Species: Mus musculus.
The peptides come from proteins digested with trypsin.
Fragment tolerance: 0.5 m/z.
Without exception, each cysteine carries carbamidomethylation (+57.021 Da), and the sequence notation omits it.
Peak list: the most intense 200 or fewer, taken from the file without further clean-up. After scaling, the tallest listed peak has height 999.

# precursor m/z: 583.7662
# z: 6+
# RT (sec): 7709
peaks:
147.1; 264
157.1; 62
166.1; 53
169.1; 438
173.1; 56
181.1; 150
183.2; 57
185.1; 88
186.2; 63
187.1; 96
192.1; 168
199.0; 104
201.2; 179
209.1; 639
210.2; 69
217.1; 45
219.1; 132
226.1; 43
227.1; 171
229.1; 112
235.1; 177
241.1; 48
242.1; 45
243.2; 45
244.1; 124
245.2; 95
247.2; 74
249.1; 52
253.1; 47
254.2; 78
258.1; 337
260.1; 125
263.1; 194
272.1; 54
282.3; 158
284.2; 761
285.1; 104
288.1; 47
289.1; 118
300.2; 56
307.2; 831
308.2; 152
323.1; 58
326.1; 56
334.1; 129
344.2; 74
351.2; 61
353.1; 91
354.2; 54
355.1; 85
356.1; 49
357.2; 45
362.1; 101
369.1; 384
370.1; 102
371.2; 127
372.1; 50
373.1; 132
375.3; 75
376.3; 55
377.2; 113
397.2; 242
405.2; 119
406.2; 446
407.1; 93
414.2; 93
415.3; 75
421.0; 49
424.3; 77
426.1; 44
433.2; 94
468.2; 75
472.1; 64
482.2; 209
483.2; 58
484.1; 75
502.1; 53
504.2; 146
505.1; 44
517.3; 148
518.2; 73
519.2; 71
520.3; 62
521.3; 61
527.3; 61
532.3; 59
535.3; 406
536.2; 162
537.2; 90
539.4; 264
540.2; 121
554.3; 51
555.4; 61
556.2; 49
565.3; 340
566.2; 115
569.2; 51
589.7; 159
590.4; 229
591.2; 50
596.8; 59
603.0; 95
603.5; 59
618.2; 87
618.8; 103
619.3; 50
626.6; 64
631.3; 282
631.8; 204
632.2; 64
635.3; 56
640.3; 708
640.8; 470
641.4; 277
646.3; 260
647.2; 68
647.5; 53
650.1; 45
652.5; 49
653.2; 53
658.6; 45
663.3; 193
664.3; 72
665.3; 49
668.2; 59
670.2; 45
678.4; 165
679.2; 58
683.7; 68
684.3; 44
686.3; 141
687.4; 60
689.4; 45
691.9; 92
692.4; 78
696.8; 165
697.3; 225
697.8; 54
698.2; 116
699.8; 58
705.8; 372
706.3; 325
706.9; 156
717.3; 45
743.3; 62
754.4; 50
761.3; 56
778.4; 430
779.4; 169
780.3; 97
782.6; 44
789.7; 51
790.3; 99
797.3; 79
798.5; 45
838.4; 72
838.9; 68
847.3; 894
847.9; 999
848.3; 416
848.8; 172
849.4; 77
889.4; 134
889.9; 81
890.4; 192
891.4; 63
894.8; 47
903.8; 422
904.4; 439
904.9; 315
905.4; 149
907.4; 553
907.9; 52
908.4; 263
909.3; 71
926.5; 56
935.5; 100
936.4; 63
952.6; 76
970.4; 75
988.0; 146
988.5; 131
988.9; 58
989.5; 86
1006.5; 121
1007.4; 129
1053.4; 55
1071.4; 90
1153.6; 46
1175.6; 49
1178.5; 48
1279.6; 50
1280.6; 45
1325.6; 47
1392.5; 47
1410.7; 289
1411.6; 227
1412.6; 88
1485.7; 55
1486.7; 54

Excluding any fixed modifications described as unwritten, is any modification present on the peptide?
No, none to report.

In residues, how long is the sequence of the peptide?
It has 31 residues.

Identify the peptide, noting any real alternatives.
1. AHCLSEVEHDTMPADLPAIAADFVEDQEVCK (99%)

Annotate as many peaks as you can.
y1 147.1, a2 181.1, b3++ 185.1, b2 209.1, y2-H2O 289.1, y2 307.2, b3 369.1, b3 isotope 370.1, y3 406.2, y3 isotope 407.1, b4 482.2, b4 isotope 483.2, y4-H2O 517.3, y4 535.3, y4 isotope 536.2, b15+++ 565.3, b5 569.2, b10++ 589.7, b11++ 640.3, y5-NH3 646.3, y5-NH3 isotope 647.2, y5 663.3, y5 isotope 664.3, b12++ or y12++ 705.8, y6-NH3 761.3, y6 778.4, b7 797.3, b7 isotope 798.5, b15++ 847.3, y7-H2O 889.4, y7-NH3 890.4, y7-NH3 isotope 891.4, b16++ 903.8, y7 907.4, b8 926.5, b18++ 988.0, y8 1006.5, y9 1153.6, b10 1178.5, b11 1279.6, b11 isotope 1280.6, y12 1410.7, y12 isotope 1411.6

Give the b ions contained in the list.
b2, b3, b4, b5, b7, b8, b10, b11, b15, b16 and b18.

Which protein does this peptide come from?
Albumin (Alb, P07724), residues 311 to 341.

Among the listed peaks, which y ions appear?
y1, y2, y3, y4, y5, y6, y7, y8, y9 and y12.

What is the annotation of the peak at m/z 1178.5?
The ion b10 gives the peak at m/z 1178.5; it corresponds to the first 10 residues (AHCLSEVEHD), charge 1+.